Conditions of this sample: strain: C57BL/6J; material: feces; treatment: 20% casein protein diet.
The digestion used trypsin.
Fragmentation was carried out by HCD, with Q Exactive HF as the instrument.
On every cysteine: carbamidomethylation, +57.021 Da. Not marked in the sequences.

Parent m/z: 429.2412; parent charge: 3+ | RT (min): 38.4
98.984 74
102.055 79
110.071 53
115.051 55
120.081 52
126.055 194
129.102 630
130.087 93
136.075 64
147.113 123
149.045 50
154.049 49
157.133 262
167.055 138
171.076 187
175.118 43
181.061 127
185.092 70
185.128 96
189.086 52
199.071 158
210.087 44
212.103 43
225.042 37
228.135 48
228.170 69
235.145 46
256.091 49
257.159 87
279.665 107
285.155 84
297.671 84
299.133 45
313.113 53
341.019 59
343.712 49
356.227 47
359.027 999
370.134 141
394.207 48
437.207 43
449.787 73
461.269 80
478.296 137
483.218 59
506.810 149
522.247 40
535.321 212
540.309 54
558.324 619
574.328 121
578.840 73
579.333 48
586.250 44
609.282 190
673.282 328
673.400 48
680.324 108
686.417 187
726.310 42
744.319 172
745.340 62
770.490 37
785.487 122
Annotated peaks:
147.113	y1 +K
461.269	y5
558.324	y6 +P
279.665	y6++
686.417	y7 +K
343.712	y7++
785.487	y8 +V
449.787	y9++ +L
478.296	y10++ +G
506.810	y11++ +G
535.321	y12++ +G
578.840	y13++ +S
129.102	y1-H2O
130.087	y1-NH3
540.309	y6-H2O
199.071	b2-H2O
256.091	b3-H2O
313.113	b4-H2O
370.134	b5-H2O
483.218	b6-H2O
102.055	a1
189.086	a2
212.103	internal PGG
228.135	internal GGL
285.155	internal GGGL
299.133	internal PGGS
Plausible peptides:
  ESGGGLVKPGGSLK	near certain
Modified residues: none | Molecular formula: C55H96N16O19 | Monoisotopic mass: 1284.7038 Da | Precursor mass error: -1.5 ppm | Intensity explained: 45% | Measured neutral mass: 1284.702 Da | Order not fixed by the main ion series: G10-L13